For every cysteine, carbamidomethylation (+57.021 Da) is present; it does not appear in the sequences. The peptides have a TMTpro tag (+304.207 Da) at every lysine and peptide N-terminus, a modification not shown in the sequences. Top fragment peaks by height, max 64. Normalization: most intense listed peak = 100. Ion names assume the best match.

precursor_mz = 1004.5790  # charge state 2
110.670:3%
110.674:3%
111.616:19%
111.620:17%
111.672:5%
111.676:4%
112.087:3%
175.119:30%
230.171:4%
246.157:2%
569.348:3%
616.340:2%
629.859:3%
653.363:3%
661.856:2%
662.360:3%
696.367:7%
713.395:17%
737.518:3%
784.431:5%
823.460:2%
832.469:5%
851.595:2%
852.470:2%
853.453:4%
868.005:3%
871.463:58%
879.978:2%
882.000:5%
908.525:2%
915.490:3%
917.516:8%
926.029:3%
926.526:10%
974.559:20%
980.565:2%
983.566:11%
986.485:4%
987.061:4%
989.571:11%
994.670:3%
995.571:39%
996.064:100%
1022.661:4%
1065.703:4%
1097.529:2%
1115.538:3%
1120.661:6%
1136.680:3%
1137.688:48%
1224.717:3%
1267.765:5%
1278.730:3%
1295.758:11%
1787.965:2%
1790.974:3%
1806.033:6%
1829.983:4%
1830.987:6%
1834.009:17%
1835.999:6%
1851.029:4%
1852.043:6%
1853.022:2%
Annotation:
mz,ion
175.119,y1 +R
246.157,y2 +A
616.340,y6
713.395,y7 +P
784.431,y8 +A
871.463,y9 +S
986.485,y10 +D
1115.538,y11 +E
737.518,b1 +K
1022.661,b3 +RE
1137.688,b4 +D
1224.717,b5 +S
1295.758,b6 +A
832.469,b10^2
882.000,b11^2 +V
917.516,b12^2 +A
696.367,y7-NH3
853.453,y9-H2O
1097.529,y11-H2O
1120.661,b4-NH3
1278.730,b6-NH3
823.460,b10-H2O^2
908.525,b12-H2O^2
994.670,a3
1267.765,a6
995.571,prec-H2O^2
996.064,prec-NH3^2
112.087,imm. R-NH3
Peptide call: KREDSAPPSSVAR
Confidence: 99%
Other contenders: none
Modifications: only the fixed ones; Monoisotopic mass: 2007.1358 Da; Mass error: +3.8 ppm; Matched intensity: 65%; Cleavages seen: 10 of 12; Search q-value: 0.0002; Protein match: GTP-binding protein 4 (GTPBP4, Q9BZE4)

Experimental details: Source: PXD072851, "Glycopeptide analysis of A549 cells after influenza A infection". Experimental condition: organism: Homo sapiens; influenza A virus; strain: A549; material: cells; fraction: F13. Proteins were cut into peptides with trypsin. The fragmentation method was HCD.